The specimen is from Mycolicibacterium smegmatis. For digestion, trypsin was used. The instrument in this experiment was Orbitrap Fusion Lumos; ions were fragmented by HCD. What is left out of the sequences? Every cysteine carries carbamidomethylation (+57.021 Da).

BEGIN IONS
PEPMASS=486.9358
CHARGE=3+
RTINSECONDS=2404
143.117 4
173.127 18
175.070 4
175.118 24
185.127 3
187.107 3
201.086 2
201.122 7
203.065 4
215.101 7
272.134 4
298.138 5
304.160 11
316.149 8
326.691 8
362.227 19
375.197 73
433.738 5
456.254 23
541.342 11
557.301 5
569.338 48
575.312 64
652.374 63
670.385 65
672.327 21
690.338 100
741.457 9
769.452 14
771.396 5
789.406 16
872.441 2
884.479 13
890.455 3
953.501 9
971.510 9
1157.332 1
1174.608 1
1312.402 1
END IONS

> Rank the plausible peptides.
DRLALTVDSLAER
Estimated confidence: 99%

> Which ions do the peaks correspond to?
175.118 (y1), 304.160 (y2), 375.197 (y3), 575.312 (y5), 690.338 (y6), 789.406 (y7), 890.455 (y8), 272.134 (b2), 456.254 (b4), 569.338 (b5), 670.385 (b6), 769.452 (b7), 884.479 (b8), 971.510 (b9), 557.301 (y5-H2O), 672.327 (y6-H2O), 771.396 (y7-H2O), 872.441 (y8-H2O), 652.374 (b6-H2O), 326.691 (b6-H2O^2), 433.738 (b8-H2O^2), 953.501 (b9-H2O), 541.342 (a5), 741.457 (a7), 173.127 (internal TV-CO), 175.070 (internal DS-CO), 185.127 (internal LA), 187.107 (internal VD-CO), 201.086 (internal AE), 201.122 (internal TV), 203.065 (internal DS), 215.101 (internal VD), 298.138 (internal TVD-H2O), 316.149 (internal TVD)

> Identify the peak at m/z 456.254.
Ion: b4. m/z: 456.254. Corresponds to the first 4 residues (DRLA), charge 1+.

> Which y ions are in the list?
y1, y2, y3, y5, y6, y7 and y8.

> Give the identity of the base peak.
For m/z 690.338, the assignment is y6: the last 6 residues (DSLAER), charge 1+.

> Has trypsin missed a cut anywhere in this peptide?
Count: 1. Location: after R2.